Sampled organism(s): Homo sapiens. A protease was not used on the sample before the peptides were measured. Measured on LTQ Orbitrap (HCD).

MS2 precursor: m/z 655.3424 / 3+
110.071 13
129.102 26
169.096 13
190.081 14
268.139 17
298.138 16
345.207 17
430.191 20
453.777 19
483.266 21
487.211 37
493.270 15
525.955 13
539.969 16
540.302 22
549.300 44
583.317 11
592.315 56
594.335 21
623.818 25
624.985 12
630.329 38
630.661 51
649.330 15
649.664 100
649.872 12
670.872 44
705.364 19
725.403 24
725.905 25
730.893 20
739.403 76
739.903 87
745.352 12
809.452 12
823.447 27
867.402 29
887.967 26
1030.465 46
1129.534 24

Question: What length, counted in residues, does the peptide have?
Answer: A total of 17 residues.

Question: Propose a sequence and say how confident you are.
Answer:
* [Gln->pyro-Glu]-QRTPKIQVYSRHPAENG | very high, 99%

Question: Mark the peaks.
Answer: 649.664: precursor-NH3^3, 739.903: b12^2 13C, 739.403: b12^2, 1030.465: y9, 670.872: b11^2, 487.211: y5, 867.402: y8, 823.447: b14^2, 887.967: b15^2, 1129.534: y10, 540.302: b9-H2O^2, 594.335: b5, 730.893: b12-NH3^2, 268.139: b2, 345.207: b6-H2O^2, 298.138: PAE internal, 649.330: precursor-H2O^3, 190.081: y2, 110.071: immonium H, 169.096: PA internal